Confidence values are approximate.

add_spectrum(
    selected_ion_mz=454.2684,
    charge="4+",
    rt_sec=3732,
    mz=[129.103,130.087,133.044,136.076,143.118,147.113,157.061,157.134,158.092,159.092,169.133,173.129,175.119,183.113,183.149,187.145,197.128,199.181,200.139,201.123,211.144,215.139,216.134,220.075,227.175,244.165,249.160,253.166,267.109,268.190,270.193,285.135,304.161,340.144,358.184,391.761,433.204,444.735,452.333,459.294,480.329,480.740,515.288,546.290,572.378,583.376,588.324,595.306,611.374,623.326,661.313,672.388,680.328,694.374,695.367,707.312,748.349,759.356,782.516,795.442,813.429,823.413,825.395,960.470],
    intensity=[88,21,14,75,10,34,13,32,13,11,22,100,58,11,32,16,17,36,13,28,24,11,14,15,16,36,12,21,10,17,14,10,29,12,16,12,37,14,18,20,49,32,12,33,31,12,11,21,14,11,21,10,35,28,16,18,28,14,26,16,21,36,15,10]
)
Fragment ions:
- y_1 +K, 147.113
- y_2 +P, 244.165
- y_4 +SK, 459.294
- y_5 +I, 572.378
- y_7 +PI, 782.516
- y_7^2, 391.761
- y_9^2 +C(+57.02)S, 515.288
- b_6, 672.388
- y_1-H2O, 129.103
- y_1-NH3, 130.087
- imm. C(cam), 133.044
Potential peptides:
* IKELTSIC(+57.02)SPIISKPK [fairly high, 85%]
* other [very low, 15%]
Theoretical neutral mass: 1813.0383 Da; Error: +3.4 ppm; Intensity explained: 20%; Backbone bonds with an ion: 7 of 15; From protein: Heat shock 70 kDa protein 4 (Hspa4, Q61316)

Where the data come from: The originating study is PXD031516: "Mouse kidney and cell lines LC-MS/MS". The sample material stems from Mus musculus. Sample details: genotype: wild type. Protein digestion was performed with trypsin. Method used for fragmentation: HCD.